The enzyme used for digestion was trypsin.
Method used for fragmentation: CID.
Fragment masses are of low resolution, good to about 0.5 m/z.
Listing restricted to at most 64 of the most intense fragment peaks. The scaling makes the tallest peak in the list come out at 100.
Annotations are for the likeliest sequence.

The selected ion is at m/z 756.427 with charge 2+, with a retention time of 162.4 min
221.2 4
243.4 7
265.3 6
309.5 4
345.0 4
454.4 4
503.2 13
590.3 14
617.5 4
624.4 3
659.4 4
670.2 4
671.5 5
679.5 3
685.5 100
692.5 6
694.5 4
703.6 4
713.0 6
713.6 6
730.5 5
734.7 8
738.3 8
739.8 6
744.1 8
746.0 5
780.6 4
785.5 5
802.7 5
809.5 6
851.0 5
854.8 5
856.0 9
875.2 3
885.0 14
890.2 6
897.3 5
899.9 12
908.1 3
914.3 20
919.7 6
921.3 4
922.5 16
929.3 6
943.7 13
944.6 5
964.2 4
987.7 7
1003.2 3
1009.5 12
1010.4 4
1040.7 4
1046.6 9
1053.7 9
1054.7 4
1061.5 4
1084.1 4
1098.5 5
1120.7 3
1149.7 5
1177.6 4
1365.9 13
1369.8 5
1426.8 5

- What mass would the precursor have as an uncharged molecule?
  Computed: 1510.839 Da. Method: (m/z − 1.00728) × 2.

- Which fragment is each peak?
  503.2 [y4], 590.3 [y5], 685.5 [y12++], 785.5 [y7-NH3], 809.5 [b7], 922.5 [b8], 1009.5 [b9], 1010.4 [b9 M+1], 1046.6 [y9], 1177.6 [b10-H2O], 1365.9 [b12], 1369.8 [y12]

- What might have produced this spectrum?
  - [Carbamyl]-VPLLEDVLSWAVK (90%)

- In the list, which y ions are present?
  y4, y5, y9 and y12.